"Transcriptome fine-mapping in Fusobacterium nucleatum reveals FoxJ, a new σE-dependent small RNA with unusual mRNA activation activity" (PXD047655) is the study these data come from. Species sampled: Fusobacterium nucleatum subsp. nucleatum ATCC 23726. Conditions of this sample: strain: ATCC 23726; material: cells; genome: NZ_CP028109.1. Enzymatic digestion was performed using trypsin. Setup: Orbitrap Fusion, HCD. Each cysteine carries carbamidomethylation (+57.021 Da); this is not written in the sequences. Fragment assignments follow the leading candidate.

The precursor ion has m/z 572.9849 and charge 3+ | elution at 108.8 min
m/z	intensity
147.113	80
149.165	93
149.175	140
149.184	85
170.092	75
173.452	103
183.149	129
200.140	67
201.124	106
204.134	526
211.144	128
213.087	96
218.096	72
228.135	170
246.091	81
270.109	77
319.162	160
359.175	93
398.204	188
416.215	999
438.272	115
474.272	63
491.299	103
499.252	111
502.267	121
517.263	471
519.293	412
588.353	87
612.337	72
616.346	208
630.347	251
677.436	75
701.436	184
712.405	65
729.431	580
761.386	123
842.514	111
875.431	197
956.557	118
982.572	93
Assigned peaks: 416.215 y4, 729.431 b6, 204.134 y2, 517.263 y5, 519.293 b4, 630.347 y6, 616.346 b5, 875.431 y8, 398.204 y4-H2O, 701.436 a6, 228.135 int(NL), 319.162 y3, 183.149 int(LP-CO), 211.144 int(LP), 761.386 y7, 502.267 b4-NH3, 956.557 b8, 438.272 int(NLPI), 499.252 y5-H2O, 842.514 b7, 491.299 a4, 213.087 int(PD), 359.175 int(INM), 588.353 a5, 246.091 int(NM), 147.113 y1, 270.109 int(PDG), 218.096 int(NM-CO), 612.337 y6-H2O, 200.140 int(NL-CO), 712.405 b6-NH3
Peptide: KYNLPIINMLTPDGK [secure]
Modifications: none
Calculated monoisotopic mass: 1715.9280 Da
Share of listed intensity explained: 88%
Source protein: Valine--tRNA ligase (valS, Q8RHK3)